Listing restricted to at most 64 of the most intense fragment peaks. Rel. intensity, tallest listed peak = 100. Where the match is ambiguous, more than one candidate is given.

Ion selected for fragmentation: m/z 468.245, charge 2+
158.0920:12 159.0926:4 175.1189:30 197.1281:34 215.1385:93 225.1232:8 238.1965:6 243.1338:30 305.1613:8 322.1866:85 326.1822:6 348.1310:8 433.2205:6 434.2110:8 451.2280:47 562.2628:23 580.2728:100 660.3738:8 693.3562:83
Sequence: ELLEEFR
Confidence: confident
Modified residues: none
Molecular formula: C42H66N10O14
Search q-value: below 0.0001
Source protein: Chaperone protein DnaJ (dnaJ, Q9HV44)
Location: 344-350
Species: Pseudomonas aeruginosa
Observed mass: 934.475 Da
Order not shown by the fragments: E1-L2
Peak labels:
m/z 158.0920: y1-NH3
m/z 175.1189: y1
m/z 215.1385: a2
m/z 225.1232: b2-H2O
m/z 243.1338: b2
m/z 305.1613: y2-NH3
m/z 322.1866: y2
m/z 433.2205: y3-H2O
m/z 451.2280: y3
m/z 562.2628: y4-H2O
m/z 580.2728: y4
m/z 693.3562: y5

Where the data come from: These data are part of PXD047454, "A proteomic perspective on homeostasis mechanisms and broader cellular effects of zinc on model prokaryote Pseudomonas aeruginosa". Sample organism: Pseudomonas aeruginosa PAO1. Sample details: material: cells; medium: M9 minimal medium; time: 16 h (mid-log phase). Enzyme: trypsin. The experiment used Q Exactive as its mass spectrometer.